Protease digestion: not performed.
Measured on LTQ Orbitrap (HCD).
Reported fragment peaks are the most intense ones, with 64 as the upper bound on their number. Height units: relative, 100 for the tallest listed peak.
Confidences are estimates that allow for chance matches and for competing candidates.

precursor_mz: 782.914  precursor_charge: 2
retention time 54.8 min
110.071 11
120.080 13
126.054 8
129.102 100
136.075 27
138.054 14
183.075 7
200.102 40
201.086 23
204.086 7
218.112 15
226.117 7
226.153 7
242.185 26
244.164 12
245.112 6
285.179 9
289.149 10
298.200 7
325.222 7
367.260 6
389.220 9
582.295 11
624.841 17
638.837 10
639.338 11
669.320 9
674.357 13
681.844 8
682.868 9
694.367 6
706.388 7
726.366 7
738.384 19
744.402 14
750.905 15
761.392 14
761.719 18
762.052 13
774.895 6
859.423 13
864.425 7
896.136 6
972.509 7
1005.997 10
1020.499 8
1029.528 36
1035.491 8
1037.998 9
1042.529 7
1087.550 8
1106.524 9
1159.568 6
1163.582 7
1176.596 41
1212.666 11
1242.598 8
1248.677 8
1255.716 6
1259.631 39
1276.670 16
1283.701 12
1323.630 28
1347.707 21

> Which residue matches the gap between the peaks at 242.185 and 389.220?
Subtraction gives 147.035, which matches the residue mass of methionine (M) with oxidation (147.035).

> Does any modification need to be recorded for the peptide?
Yes; oxidation on M3.

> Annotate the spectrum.
- 1176.596: y11
- 200.102: y2-H2O
- 1259.631: b11-NH3
- 1029.528: y10
- 1323.630: y12
- 242.185: b2
- 201.086: y2-NH3
- 1347.707: b12
- 738.384: b13++
- 1276.670: b11
- 218.112: y2
- 750.905: precursor-CH4SO++
- 744.402: y7
- 859.423: y8
- 674.357: b12++
- 120.080: Imm-F
- 1283.701: b12-CH4SO
- 639.338: b11++ isotope
- 1212.666: b11-CH4SO
- 582.295: b10++
- 638.837: b11++
- 289.149: y3
- 389.220: b3
- 1248.677: a11
- 726.366: y13++
- 972.509: y9
- 706.388: b6
- 325.222: b3-CH4SO
- 1163.582: b10
- 1159.568: y11-NH3
- 694.367: y13-CH4SO++

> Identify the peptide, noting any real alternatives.
LKM[+15.9949]FGIDRDAIAQA (prob. 0.99)